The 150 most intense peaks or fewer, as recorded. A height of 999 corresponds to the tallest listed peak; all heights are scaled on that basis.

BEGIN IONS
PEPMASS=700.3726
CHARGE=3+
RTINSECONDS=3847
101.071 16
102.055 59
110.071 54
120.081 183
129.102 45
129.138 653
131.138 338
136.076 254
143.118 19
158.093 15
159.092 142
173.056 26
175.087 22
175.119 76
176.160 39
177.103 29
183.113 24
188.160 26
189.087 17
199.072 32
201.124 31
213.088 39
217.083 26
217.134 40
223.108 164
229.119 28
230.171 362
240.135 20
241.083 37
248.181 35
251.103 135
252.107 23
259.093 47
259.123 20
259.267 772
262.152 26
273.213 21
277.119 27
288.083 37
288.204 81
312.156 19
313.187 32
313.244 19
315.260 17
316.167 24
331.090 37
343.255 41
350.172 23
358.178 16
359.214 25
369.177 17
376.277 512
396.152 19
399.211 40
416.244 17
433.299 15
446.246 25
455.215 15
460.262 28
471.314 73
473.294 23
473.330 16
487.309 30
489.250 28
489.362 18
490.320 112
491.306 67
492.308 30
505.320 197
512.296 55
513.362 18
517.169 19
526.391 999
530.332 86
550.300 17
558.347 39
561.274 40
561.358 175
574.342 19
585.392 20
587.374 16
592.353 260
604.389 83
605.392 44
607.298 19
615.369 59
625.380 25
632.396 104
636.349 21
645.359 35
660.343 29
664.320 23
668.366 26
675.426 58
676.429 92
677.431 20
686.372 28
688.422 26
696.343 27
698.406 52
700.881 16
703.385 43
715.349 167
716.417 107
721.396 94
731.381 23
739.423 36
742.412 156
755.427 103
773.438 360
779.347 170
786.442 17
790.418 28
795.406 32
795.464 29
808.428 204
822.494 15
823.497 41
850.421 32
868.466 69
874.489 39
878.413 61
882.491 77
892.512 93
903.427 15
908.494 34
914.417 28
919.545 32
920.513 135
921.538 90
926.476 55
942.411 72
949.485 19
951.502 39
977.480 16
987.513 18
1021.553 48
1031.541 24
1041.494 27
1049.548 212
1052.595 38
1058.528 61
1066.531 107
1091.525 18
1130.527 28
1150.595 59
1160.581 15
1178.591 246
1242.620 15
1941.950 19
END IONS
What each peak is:
| m/z | ion |
|---|---|
| 101.071 | imm(Q) |
| 102.055 | imm(E) |
| 120.081 | imm(F) |
| 129.138 | tag reporter |
| 131.138 | tag reporter |
| 230.171 | intact tag |
| 315.260 | a1 |
| 343.255 | b1 |
| 376.277 | y1 |
| 471.314 | b2 |
| 487.309 | y2-H2O |
| 505.320 | y2 |
| 558.347 | b3 |
| 574.342 | y3-H2O |
| 587.374 | a4 |
| 592.353 | y3 |
| 615.369 | b4 |
| 688.422 | a5 |
| 698.406 | b5-H2O |
| 703.385 | y4-H2O |
| 716.417 | b5 |
| 721.396 | y4 |
| 755.427 | b6-H2O |
| 773.438 | b6 |
| 790.418 | y5-H2O |
| 808.428 | y5 |
| 892.512 | a7 |
| 920.513 | b7 |
| 1021.553 | a8 |
| 1031.541 | b8-H2O |
| 1049.548 | b8 |
| 1150.595 | a9 |
| 1160.581 | b9-H2O |
| 1178.591 | b9 |
Match: (tmt)-LQSGTGFEELSESEK(tmt)
Match confidence: 90%
Elemental formula: C85[13C]8H149N19[15N]2O33; Monoisotopic mass: 2098.0836 Da; Intensity explained: 41%; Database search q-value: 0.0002; From protein: FMN-dependent NADH:quinone oxidoreductase 2 (azoR2, O32224); Order taken from the database: none

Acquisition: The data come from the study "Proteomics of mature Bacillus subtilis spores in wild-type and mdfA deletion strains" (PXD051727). The sample was taken from Bacillus subtilis PY79. Sample conditions: strain: PY79; material: mature spores; extract: high pH reversed-phase peptide fraction; fraction: 2. Digestion: trypsin. Instrument for these spectra: Orbitrap Fusion.